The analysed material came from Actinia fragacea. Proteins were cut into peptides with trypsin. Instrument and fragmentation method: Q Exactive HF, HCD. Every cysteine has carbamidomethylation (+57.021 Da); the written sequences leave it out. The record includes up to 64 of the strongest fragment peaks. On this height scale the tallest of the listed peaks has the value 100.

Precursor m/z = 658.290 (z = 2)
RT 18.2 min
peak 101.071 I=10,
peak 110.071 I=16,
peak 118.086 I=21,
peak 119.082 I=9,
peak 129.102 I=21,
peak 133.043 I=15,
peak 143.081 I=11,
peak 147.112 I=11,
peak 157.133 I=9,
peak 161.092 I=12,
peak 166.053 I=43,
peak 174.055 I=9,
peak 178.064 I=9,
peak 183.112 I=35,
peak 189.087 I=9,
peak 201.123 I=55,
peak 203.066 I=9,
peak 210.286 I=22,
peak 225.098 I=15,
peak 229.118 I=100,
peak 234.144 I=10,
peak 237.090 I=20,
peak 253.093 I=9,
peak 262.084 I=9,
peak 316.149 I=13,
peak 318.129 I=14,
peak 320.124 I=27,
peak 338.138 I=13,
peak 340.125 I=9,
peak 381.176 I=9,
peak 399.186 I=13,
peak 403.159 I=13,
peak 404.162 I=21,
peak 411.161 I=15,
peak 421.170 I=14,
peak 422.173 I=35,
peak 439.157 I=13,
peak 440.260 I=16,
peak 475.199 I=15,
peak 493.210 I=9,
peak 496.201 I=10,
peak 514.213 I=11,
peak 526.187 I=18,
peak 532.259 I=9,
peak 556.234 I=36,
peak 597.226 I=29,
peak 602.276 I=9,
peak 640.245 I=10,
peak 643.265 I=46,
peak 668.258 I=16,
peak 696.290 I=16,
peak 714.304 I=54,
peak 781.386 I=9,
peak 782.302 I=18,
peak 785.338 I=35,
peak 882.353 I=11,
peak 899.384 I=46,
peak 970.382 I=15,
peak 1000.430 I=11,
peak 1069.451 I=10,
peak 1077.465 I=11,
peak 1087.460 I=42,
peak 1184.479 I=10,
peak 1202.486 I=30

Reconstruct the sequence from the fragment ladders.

The precursor at m/z 658.290, charge 2+, has a neutral mass of 1314.565 Da.

In the y series, reading runs from the C-terminus and begins at water plus a proton (19.018):
y1 118.086: +99.068 = V
y? 556.234: +438.148 = an unresolved gap
y? 643.265: +87.031 = S
y? 714.304: +71.039 = A
y? 785.338: +71.034 = A
y? 899.384: +114.046 = N
y? 1000.430: +101.046 = T
y? 1087.460: +87.030 = S
y? 1202.486: +115.026 = D
MH+ - last y ion: 113.09 = L/I

For the b series, read from the N-terminus and start from a proton (1.007):
b2 229.118: +228.111 = a gap (could be D + L/I, or E + V, or M + P, in either order)
b3 316.149: +87.031 = S
b? 602.276: +286.127 = an unresolved gap
b? 1069.451: +467.175 = an unresolved gap
Difference between MH+ less water and the last b ion: 228.11 = a gap (could be D + L/I, or E + V, or M + P, in either order)

Joining the ladders at b 1069.451 and y 556.234: 309.11 = an unresolved gap
Joining the ladders at b 1069.451 and y 118.086: 129.04 = E

So far the sequence reads LDSTNAAS(309.11 Da)EV, with masses in place of the unread parts. L stands for leucine or isoleucine, which have the same mass.

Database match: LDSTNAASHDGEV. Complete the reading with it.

HDG accounts for the 309.11 gap (calc. 309.107).
The whole peptide comes to 1314.569 Da, against 1314.565 measured.

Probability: 99%
What each peak is: Imm-H (110.071), y(1) (118.086), internal-AA (143.081), internal-ST-28 (161.092), internal-ST (189.087), a(2) (201.123), internal-DS (203.066), internal-SH (225.098), b(2) (229.118), internal-HD (253.093), b(3) (316.149), internal-SHD (340.125), b(4)-18 (399.186), internal-ASHD (411.161), internal-HDGE (439.157), b(5)-17 (514.213), y(5) (556.234), b(6) (602.276), y(6) (643.265), y(7)-18 (696.290), y(7) (714.304), y(8) (785.338), y(9)-17 (882.353), y(9) (899.384), y(10) (1000.430), b(11) (1069.451), y(11) (1087.460), y(12)-18 (1184.479), y(12) (1202.486)